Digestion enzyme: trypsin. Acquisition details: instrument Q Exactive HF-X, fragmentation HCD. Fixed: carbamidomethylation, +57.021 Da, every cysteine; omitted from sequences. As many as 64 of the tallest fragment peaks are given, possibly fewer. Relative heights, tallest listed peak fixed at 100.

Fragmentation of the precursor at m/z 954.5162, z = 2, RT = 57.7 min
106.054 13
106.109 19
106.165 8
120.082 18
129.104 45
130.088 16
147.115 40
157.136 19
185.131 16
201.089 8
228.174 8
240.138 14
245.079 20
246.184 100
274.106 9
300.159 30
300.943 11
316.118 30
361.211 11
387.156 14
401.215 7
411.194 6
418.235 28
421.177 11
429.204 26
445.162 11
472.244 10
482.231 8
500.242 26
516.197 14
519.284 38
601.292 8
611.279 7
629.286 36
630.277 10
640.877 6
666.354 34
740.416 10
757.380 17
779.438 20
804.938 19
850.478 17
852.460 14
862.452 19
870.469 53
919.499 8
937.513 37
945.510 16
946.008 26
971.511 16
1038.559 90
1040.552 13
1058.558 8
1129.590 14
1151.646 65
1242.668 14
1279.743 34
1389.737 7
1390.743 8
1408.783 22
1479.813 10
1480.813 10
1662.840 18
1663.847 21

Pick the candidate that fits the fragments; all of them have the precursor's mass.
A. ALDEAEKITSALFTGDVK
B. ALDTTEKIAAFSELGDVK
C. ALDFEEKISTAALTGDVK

ALDEAEKITSALFTGDVK, candidate A. For the b and y ions, the match counts are 29 for A, 9 for B and 11 for C.

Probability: 0.99
Assigned peaks:
147.115 y1
246.184 y2
361.211 y3
418.235 y4
519.284 y5
666.354 y6
779.438 y7
850.478 y8
937.513 y9
1038.559 y10
1151.646 y11
1279.743 y12
1408.783 y13
1479.813 y14
740.416 y14 2+
804.938 y15 2+
862.452 y16 2+
185.131 b2
300.159 b3
429.204 b4
500.242 b5
629.286 b6
757.380 b7
870.469 b8
971.511 b9
1058.558 b10
1129.590 b11
1242.668 b12
1389.737 b13
1662.840 b16
129.104 y1-H2O
130.088 y1-NH3
228.174 y2-H2O
919.499 y9-H2O
411.194 b4-H2O
482.231 b5-H2O
611.279 b6-H2O
852.460 b8-H2O
157.136 a2
472.244 a5
601.292 a6
945.510 precursor-H2O 2+
946.008 precursor-NH3 2+
201.089 int. EA
245.079 int. DE
274.106 int. TGD
316.118 int. DEA
421.177 int. FTGD
445.162 int. DEAE
120.082 imm(F)
1390.743 b13 iso1
1480.813 y14 iso1
1663.847 b16 iso1